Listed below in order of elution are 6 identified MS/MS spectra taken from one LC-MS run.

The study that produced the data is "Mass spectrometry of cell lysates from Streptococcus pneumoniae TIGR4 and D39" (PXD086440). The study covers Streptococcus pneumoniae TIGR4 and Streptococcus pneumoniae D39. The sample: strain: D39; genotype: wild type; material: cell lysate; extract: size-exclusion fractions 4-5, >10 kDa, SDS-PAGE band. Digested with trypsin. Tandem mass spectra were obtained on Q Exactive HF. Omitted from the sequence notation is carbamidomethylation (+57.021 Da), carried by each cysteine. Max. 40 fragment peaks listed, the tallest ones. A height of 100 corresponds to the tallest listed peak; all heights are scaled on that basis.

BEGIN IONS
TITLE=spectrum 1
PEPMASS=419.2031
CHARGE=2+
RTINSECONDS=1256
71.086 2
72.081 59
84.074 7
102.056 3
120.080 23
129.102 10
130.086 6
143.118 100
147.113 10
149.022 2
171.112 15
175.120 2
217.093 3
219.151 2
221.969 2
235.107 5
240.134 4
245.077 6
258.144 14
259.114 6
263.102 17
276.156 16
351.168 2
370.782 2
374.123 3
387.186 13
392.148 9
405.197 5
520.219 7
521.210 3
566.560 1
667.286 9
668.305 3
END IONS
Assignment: AVFDEEK - 99%
Mass error: +0.1 ppm
Intensity explained: 86%
Backbone bonds with an ion: 5 of 6
Protein: Phosphoenolpyruvate-protein phosphotransferase (ptsI, A0A0H2ZMY1)
Peak annotations: immonium V at 72.081, immonium E at 102.056, immonium F at 120.080, y1-H2O at 129.102, y1-NH3 at 130.086, a2 at 143.118, y1 at 147.113, b2 at 171.112, FD-CO internal at 235.107, DE internal at 245.077, y2-H2O at 258.144, FD internal at 263.102, y2 at 276.156, y3-H2O at 387.186, y3 at 405.197, y4 at 520.219, y5 at 667.286

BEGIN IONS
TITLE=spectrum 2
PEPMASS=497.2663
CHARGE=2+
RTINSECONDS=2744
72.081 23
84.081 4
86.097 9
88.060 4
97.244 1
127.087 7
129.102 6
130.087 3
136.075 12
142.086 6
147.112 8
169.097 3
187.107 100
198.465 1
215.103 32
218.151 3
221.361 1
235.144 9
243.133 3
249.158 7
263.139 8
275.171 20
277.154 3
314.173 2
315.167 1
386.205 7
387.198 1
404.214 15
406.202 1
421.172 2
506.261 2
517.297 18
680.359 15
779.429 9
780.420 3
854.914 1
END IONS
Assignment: DVVYIEGAK - 99%
Mass error: +0.2 ppm
Intensity explained: 90%
Backbone bonds with an ion: 7 of 8
Protein: Isoleucine--tRNA ligase (ileS, Q04JB0)
Peak annotations: immonium V at 72.081, immonium K-NH3 at 84.081, immonium L/I at 86.097, y1-H2O at 129.102, y1-NH3 at 130.087, immonium Y at 136.075, y1 at 147.112, a2 at 187.107, b2 at 215.103, y2 at 218.151, VY-CO internal at 235.144, IE internal at 243.133, YI-CO internal at 249.158, VY internal at 263.139, y3 at 275.171, YI internal at 277.154, b3 at 314.173, y4-H2O at 386.205, y4 at 404.214, y5 at 517.297, y6 at 680.359, y7 at 779.429

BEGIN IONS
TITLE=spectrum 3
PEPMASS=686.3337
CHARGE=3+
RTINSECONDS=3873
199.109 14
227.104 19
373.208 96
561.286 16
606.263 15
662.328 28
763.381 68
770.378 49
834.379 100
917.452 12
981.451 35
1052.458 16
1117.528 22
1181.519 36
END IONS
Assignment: RNM(+15.99)TSLDFAEITTSTPEK - 90%
Mass error: +0.5 ppm
Intensity explained: 95%
Backbone bonds with an ion: 8 of 17
Protein: Large ribosomal subunit protein uL2 (rplB, Q04MN3)
Peak annotations: TP internal at 199.109, PE internal at 227.104, y3 at 373.208, y5 at 561.286, b5 at 606.263, y6 at 662.328, y7 at 763.381, b7-CH4SO at 770.378, b7 at 834.379, b8 at 981.451, b10-CH4SO at 1117.528, b10 at 1181.519

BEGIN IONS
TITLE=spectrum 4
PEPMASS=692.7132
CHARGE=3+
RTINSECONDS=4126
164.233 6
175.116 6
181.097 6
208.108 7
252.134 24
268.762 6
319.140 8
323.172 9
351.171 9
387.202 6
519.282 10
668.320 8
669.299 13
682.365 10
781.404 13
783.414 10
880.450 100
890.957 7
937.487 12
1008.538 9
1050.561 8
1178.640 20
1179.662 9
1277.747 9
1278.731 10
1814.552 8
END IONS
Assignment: QPAAFNGIVGLKPTYGTVSR - 90%
Mass error: +0.7 ppm
Intensity explained: 75%
Backbone bonds with an ion: 7 of 19
Protein: Glutamyl-tRNA(Gln) amidotransferase subunit A (gatA, Q04M41)
Peak annotations: y1 at 175.116, b2-H2O at 208.108, FNG internal at 319.140, b4-NH3 at 351.171, PAAF internal at 387.202, y5 at 519.282, b7-H2O at 668.320, b7-NH3 at 669.299, y6 at 682.365, b8-H2O at 781.404, y7 at 783.414, y8 at 880.450, b10-H2O at 937.487, y9 at 1008.538, b11-H2O at 1050.561, y11 at 1178.640, b12-NH3 at 1179.662

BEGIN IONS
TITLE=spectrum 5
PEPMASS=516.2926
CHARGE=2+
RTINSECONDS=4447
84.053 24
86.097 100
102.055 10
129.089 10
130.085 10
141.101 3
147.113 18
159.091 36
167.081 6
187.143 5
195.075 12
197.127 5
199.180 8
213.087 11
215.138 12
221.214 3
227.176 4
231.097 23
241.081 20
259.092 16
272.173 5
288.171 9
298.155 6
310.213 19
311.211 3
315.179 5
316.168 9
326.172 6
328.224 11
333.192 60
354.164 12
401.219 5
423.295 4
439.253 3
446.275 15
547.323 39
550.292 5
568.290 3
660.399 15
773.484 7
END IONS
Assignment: EELLTLWK - 99%
Mass error: +0.7 ppm
Intensity explained: 79%
Backbone bonds with an ion: 5 of 7
Protein: Endopeptidase O (pepO, A0A0H2ZQ35)
Peak annotations: immonium L/I at 86.097, a1 at 102.055, y1-NH3 at 130.085, y1 at 147.113, immonium W at 159.091, LT-CO internal at 187.143, LT-H2O internal at 197.127, LL-CO internal at 199.180, LT internal at 215.138, LL internal at 227.176, a2 at 231.097, b2-H2O at 241.081, b2 at 259.092, LLT-H2O internal at 310.213, y2-H2O at 315.179, y2-NH3 at 316.168, LLT internal at 328.224, y2 at 333.192, b3-H2O at 354.164, TLW internal at 401.219, y3 at 446.275, y4 at 547.323, b5-H2O at 568.290, y6 at 773.484

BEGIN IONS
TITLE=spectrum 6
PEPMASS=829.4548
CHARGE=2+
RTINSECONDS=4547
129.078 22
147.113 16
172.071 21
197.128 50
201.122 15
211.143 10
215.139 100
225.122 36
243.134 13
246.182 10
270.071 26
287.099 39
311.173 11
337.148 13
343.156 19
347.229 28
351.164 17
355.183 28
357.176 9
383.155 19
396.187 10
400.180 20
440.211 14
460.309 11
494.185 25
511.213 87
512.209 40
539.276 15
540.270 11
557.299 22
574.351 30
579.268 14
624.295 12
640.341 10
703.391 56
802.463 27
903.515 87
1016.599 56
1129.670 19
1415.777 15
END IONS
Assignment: EIGNDLLTVENLTVK - 99%
Mass error: +1.0 ppm
Intensity explained: 66%
Backbone bonds with an ion: 11 of 14
Protein: ABC transporter, ATP-binding protein (SPD_2057, A0A0H2ZME2)
Peak annotations: y1 at 147.113, GN internal at 172.071, TV internal at 201.122, a2 at 215.139, b2-H2O at 225.122, b2 at 243.134, y2 at 246.182, GND internal at 287.099, y3 at 347.229, ENL internal at 357.176, b4-H2O at 396.187, IGND internal at 400.180, y4 at 460.309, b5-H2O at 511.213, y5 at 574.351, b6-H2O at 624.295, y6 at 703.391, y7 at 802.463, y8 at 903.515, y9 at 1016.599, y10 at 1129.670, y13 at 1415.777